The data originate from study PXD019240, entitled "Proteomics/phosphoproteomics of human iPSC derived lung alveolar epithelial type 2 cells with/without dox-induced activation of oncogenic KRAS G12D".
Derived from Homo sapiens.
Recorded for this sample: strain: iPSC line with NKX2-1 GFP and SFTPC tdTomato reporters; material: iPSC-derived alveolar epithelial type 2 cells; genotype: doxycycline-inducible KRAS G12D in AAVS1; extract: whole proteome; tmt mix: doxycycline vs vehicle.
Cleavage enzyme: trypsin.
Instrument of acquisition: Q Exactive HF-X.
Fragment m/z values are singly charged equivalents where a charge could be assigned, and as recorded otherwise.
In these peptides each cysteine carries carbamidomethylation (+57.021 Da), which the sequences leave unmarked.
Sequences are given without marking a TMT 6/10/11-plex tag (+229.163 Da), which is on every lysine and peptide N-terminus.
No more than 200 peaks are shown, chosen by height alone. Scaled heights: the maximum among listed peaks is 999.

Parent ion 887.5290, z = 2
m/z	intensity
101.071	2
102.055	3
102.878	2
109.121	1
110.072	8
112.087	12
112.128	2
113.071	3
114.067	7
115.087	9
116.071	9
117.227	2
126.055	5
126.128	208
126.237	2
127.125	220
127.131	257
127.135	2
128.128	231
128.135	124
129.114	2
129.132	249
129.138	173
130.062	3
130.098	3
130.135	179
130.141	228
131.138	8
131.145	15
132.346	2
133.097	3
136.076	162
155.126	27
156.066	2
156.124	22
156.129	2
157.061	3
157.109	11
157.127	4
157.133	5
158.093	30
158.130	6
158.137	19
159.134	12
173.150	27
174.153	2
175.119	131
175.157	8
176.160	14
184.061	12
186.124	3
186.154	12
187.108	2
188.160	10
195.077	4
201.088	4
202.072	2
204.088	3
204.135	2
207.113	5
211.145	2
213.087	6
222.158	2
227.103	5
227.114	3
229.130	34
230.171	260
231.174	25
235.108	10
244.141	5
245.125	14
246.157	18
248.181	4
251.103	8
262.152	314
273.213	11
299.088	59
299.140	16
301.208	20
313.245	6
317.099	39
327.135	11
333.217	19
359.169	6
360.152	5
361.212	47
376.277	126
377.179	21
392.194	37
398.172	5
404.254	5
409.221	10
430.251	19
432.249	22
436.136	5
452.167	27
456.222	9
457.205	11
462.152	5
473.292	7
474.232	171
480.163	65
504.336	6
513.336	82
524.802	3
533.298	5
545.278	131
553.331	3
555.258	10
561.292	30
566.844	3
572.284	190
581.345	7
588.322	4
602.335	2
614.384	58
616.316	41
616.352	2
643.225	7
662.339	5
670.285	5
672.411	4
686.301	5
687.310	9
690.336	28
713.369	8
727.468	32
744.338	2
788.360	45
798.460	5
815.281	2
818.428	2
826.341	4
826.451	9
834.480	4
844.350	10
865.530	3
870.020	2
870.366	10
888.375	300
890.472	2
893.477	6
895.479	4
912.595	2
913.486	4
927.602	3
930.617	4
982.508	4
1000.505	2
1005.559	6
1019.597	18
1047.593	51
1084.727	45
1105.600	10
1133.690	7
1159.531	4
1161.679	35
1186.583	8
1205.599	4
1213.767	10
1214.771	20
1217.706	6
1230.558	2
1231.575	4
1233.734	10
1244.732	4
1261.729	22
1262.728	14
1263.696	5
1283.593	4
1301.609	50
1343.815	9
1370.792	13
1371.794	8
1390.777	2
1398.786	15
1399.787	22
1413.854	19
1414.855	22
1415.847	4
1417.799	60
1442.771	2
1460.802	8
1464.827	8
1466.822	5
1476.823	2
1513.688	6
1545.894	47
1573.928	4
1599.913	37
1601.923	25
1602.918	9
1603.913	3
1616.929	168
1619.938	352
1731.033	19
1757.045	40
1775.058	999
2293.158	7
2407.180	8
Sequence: MAEEKLTHK [0.90]
Elemental formula: C70[13C]12H139N16[15N]3O21S
Matched intensity: 40%
Source protein: Stathmin (STMN1, P16949)
Residues the ladder does not order: none
Ion assignments: {"230.171": "intact tag", "127.131": "reporter ion", "129.132": "reporter ion", "128.128": "reporter ion", "130.141": "reporter ion", "127.125": "reporter ion", "126.128": "reporter ion", "130.135": "reporter ion", "129.138": "reporter ion", "376.277": "y1", "128.135": "reporter ion", "513.336": "y2", "614.384": "y3", "1047.593": "b5", "361.212": "b1", "1084.727": "y5", "727.468": "y4", "561.292": "b3", "690.336": "b4", "231.174": "intact tag isotope", "1399.787": "b8 isotope", "1261.729": "b7", "1414.855": "y8 isotope", "432.249": "b2", "1413.854": "y8", "333.217": "a1", "1019.597": "a5", "131.145": "reporter ion", "1398.786": "b8", "1262.728": "b7 isotope", "1370.792": "a8", "1213.767": "y6", "1233.734": "a7", "1371.794": "a8 isotope", "131.138": "reporter ion", "110.072": "imm(H)", "404.254": "a2", "662.339": "a4", "533.298": "a3", "1415.847": "y8 2nd isotope", "102.055": "imm(E)", "127.135": "reporter ion"}